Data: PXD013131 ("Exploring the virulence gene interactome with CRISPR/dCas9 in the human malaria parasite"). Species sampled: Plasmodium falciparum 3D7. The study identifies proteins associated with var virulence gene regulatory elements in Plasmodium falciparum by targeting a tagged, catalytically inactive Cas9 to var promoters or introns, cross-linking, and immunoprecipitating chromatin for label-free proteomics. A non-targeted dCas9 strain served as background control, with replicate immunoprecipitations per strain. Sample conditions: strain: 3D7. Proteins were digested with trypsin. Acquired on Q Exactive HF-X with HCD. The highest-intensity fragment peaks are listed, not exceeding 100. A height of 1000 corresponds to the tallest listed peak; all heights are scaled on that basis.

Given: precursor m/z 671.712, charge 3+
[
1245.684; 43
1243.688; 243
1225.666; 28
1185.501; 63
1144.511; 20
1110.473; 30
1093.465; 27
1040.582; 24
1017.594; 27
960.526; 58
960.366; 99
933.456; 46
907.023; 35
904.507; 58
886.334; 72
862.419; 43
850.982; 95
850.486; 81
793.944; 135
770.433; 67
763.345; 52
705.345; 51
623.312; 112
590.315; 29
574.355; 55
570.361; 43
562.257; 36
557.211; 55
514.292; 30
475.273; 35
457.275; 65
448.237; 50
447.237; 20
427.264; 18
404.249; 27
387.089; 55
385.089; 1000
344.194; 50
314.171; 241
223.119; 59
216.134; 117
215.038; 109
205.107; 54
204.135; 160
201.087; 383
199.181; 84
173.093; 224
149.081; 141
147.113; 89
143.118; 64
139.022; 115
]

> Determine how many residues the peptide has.
It has 19 residues.

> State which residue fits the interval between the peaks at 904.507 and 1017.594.
A residue mass of 113.084, that of leucine or isoleucine (L/I), matches the observed gap of 113.087.

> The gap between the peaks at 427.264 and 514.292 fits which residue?
That is a gap of 87.028, so it matches serine (S) (residue mass 87.032).

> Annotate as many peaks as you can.
y(1): 147.113
y(2): 204.135
y(4): 404.249
y(6): 574.355
y(9): 904.507
y(10): 1017.594
y(12): 1243.688
y(15)++: 793.944
y(16)++: 850.486
y(17)++: 907.023
b(2): 201.087
b(3): 314.171
b(4): 427.264
b(5): 514.292
b(7): 770.433
y(5)-H2O: 457.275
y(12)-H2O: 1225.666
b(11)-NH3++: 590.315
a(2): 173.093
int(SK): 216.134
int(SKQ): 344.194
y(16)++ isotope: 850.982

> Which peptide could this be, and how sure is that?
- AEIISKQPELSKDVATVGK, probability 0.99

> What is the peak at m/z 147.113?
m/z 147.113 = y(1); the last residue (K), charge 1+.

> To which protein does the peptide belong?
High mobility group protein B1 (PF3D7_1202900, Q8I616), residues 37 to 55.

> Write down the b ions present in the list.
b2, b3, b4, b5 and b7.